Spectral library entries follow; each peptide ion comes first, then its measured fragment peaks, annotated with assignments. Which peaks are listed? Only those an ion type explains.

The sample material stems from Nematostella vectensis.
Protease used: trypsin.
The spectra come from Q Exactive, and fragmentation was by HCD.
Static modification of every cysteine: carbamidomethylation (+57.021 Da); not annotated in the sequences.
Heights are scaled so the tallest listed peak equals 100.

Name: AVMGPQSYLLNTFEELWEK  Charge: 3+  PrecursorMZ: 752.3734
159.0918[32] <immonium W>
171.1131[45] <b2>
188.1028[8] <internal QS-CO>
198.0870[10] <internal QS-H2O>
199.1799[9] <internal LL-CO>
216.0977[23] <internal QS>
221.1281[23] <internal TF-CO>
223.1074[9] <y3-NH3^2+>
226.1185[46] <internal PQ>
227.1751[11] <internal LL>
228.1349[19] <internal LN>
249.1232[11] <internal TF>
258.1439[26] <y2-H2O>
276.1557[26] <y2>
277.1184[20] <internal FE>
283.1392[19] <internal GPQ>
295.1401[6] <internal PQS-H2O>
313.1498[10] <internal PQS>
316.1293[31] <internal WE>
359.1761[7] <b4>
364.1847[10] <internal SYL>
406.1608[10] <internal FEE>
414.1816[18] <internal MGPQ>
462.2340[71] <y3>
532.2629[6] <y8-H2O^2+>
575.3188[53] <y4>
584.2877[7] <b6>
589.2845[11] <y9-H2O^2+>
589.7759[6] <y9-NH3^2+>
653.3071[8] <b7-H2O>
671.3219[6] <b7>
702.3672[9] <y11-H2O^2+>
704.3606[64] <y5>
815.3887[18] <y6-H2O>
833.4013[100] <y6>
940.4633[10] <y15-NH3^2+>
947.4582[39] <b9>
980.4693[69] <y7>
1063.5088[7] <y8-H2O>
1081.5179[39] <y8>
1177.5485[30] <y9-H2O>
1178.5332[36] <y9-NH3>
1195.5597[60] <y9>
1290.6427[9] <y10-H2O>
1291.6227[21] <y10-NH3>
1308.6455[19] <y10>
1421.7264[11] <y11>
ID confidence: near certain, 99%